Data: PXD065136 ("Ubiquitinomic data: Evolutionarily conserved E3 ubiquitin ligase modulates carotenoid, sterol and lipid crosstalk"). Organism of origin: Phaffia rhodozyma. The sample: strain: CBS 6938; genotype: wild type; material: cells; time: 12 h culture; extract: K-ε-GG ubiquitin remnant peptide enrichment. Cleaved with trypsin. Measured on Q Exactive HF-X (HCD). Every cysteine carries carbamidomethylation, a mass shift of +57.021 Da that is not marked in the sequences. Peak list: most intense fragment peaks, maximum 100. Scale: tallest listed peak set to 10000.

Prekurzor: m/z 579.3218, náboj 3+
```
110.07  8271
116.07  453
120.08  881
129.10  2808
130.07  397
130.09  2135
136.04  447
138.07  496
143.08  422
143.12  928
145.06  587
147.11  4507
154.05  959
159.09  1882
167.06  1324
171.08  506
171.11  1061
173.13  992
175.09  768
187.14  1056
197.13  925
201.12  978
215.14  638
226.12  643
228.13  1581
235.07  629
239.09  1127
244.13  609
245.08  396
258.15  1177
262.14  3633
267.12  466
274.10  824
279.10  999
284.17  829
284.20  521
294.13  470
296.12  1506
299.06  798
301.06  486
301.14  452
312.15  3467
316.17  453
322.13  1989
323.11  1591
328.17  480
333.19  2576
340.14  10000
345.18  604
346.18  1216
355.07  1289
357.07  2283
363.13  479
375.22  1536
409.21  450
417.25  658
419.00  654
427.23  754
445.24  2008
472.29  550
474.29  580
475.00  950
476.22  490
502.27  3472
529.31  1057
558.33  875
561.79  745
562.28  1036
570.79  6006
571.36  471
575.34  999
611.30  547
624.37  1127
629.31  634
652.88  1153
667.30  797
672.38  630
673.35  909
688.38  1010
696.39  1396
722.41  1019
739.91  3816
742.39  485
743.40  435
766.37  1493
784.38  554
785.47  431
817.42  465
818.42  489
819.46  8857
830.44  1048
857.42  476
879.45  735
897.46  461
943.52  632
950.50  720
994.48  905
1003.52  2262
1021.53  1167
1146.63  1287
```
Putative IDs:
#1 SGISSGPPARPTVPVWK (0.99)
Mods: none
Bonds covered: 8 of 16
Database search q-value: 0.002
From protein: 3-hydroxy-3-methylglutaryl coenzyme A reductase (A0A0F7STK7)
Location: 322-338
Organism: Phaffia rhodozyma
Measured neutral mass: 1734.944 Da
Residues whose order the peaks leave open: S1-G2, P7-V13, P14-V15
What each peak is:
y1 +K	147.11
y2 +W	333.19
y4 +PV	529.31
y11(2+)	624.37
y12(2+) +G	652.88
y13(2+) +S	696.39
y14(2+) +S	739.91
b2 +SG	145.06
b3 +I	258.15
b4 +S	345.18
y1-18	129.10
y1-17	130.09
y2-17	316.17
immonium W	159.09